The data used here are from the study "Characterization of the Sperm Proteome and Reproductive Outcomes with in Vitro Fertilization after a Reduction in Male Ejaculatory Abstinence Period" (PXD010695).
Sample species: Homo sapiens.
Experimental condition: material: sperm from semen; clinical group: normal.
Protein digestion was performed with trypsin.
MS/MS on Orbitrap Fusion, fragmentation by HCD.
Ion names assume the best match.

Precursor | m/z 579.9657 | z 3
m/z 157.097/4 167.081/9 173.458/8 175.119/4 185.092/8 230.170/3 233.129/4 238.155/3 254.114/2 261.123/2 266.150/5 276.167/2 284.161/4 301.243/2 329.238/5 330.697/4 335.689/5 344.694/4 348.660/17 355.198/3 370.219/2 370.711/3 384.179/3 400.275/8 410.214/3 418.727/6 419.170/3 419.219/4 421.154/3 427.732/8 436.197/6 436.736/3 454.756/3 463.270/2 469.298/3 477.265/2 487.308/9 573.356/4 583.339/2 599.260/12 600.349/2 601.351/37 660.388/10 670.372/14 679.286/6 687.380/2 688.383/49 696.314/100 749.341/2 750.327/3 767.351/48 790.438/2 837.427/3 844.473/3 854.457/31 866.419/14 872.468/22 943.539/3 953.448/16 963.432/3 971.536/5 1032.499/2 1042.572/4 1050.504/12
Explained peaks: {"175.119": "y1+ +R", "276.167": "y2+ +T", "436.197": "y3+ +C(+57.02)", "599.260": "y4+ +Y", "696.314": "y5+ +P", "348.660": "y5++", "767.351": "y6+ +A", "384.179": "y6++", "866.419": "y7+ +V", "953.448": "y8+ +S", "1050.504": "y9+ +P", "329.238": "b1+ +(+229.16)-V", "400.275": "b2+ +A", "487.308": "b3+ +S", "601.351": "b4+ +N", "688.383": "b5+ +S", "872.468": "b7+ +PS", "971.536": "b8+ +V", "1042.572": "b9+ +A", "419.170": "y3-NH3+", "679.286": "y5-NH3+", "749.341": "y6-H2O+", "750.327": "y6-NH3+", "1032.499": "y9-H2O+", "469.298": "b3-H2O+", "583.339": "b4-H2O+", "670.372": "b5-H2O+", "854.457": "b7-H2O+", "301.243": "a1+", "573.356": "a4+", "660.388": "a5+", "844.473": "a7+", "943.539": "a8+", "157.097": "int SP-CO", "167.081": "int SP-H2O", "185.092": "int SP", "233.129": "int PY-CO", "261.123": "int PY", "266.150": "int PSV-H2O", "284.161": "int PSV", "355.198": "int PSVA", "421.154": "int PYC(+57.02)", "230.170": "whole tag"}
Top hit: (+229.16)-VASNSPSVAPYC(+57.02)TR - secure, 99%
Chemical formula: C71[13C]4H121N20[15N]O24S
Share of listed intensity explained: 87%
Bond coverage: 13 of 13
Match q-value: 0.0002
From protein: Tektin-3 (TEKT3, Q9BXF9)